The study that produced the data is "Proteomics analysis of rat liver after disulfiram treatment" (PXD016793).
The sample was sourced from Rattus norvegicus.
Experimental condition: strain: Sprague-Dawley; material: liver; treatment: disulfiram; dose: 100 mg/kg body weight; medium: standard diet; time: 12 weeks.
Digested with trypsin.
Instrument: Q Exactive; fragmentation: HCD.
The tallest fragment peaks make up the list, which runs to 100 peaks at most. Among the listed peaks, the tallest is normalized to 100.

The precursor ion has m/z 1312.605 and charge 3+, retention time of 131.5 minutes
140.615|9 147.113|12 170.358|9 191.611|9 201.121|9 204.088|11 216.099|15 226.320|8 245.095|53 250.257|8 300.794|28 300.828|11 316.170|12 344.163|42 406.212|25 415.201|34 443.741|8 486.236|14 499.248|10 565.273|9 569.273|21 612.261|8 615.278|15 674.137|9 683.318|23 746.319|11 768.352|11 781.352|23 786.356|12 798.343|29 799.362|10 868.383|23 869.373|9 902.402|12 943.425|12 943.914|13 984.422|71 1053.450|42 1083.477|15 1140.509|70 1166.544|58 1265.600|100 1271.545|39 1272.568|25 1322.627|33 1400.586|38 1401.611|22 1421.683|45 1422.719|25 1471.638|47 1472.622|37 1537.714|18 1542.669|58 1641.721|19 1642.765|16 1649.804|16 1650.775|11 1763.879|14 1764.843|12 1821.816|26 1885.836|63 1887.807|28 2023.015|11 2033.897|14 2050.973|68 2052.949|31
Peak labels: {"147.113": "y1", "406.212": "y3", "569.273": "y4", "683.318": "y5", "798.343": "y6", "984.422": "y7", "1083.477": "y8", "1140.509": "y9", "1271.545": "y10", "1400.586": "y11", "1471.638": "y12", "1542.669": "y13", "1641.721": "y14", "1885.836": "y16", "943.425": "y16(2+)", "1642.765": "y30(2+)", "565.273": "b5", "781.352": "b7", "868.383": "b8", "1053.450": "b10", "1166.544": "b11", "1265.600": "b12", "1322.627": "b13", "1421.683": "b14", "1649.804": "b16", "1763.879": "b17", "2050.973": "b20", "1821.816": "y16-CH4SO", "216.099": "internal NT", "245.095": "internal PM(+15.99)", "344.163": "internal PM(+15.99)V", "415.201": "internal PM(+15.99)VA", "486.236": "internal PM(+15.99)VAA", "615.278": "internal PM(+15.99)VAAE"}
Leading candidate: VQAEHSESGQLVGVDLNTGEPM(+15.99)VAAEMGVWDNYC(+57.02)VK (near certain)
Modifications: oxidation on M22 and carbamidomethylation on C34
Chemical formula: C167H259N45O59S3
Calculated mass: 3934.7812 Da
Share of listed intensity explained: 72%
Cleavages seen: 25 of 35
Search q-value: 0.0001
Taxon: Rattus norvegicus